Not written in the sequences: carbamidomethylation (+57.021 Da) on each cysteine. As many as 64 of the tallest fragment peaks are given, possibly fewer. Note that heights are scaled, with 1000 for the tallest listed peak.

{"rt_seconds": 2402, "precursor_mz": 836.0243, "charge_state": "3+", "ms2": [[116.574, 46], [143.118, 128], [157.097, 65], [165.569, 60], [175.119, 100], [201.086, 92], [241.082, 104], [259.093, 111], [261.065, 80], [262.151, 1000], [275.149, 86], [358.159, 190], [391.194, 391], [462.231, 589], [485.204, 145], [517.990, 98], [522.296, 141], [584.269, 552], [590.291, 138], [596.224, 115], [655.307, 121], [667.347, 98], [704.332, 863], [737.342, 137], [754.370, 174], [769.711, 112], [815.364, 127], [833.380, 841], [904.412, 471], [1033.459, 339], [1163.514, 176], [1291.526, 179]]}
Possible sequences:
#1 AVPSGNEVSENMEEEAENQAESR: high, 99%
Mods: none
Error: -2.0 ppm
Explained intensity: 82%
Bond coverage: 12 of 22
Species: Homo sapiens
Fragment assignments:
m/z 175.119: y1 +R
m/z 262.151: y2 +S
m/z 391.194: y3 +E
m/z 462.231: y4 +A
m/z 590.291: y5 +Q
m/z 704.332: y6 +N
m/z 833.380: y7 +E
m/z 904.412: y8 +A
m/z 1033.459: y9 +E
m/z 1291.526: y11 +EE
m/z 655.307: b7
m/z 754.370: b8 +V
m/z 815.364: y7-H2O
m/z 737.342: b8-NH3
m/z 143.118: a2
m/z 201.086: int(EA)
m/z 241.082: int(EE-H2O)
m/z 259.093: int(EE)
m/z 584.269: int(PSGNEV)

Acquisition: This one is from Homo sapiens. Spectra were acquired by HCD fragmentation.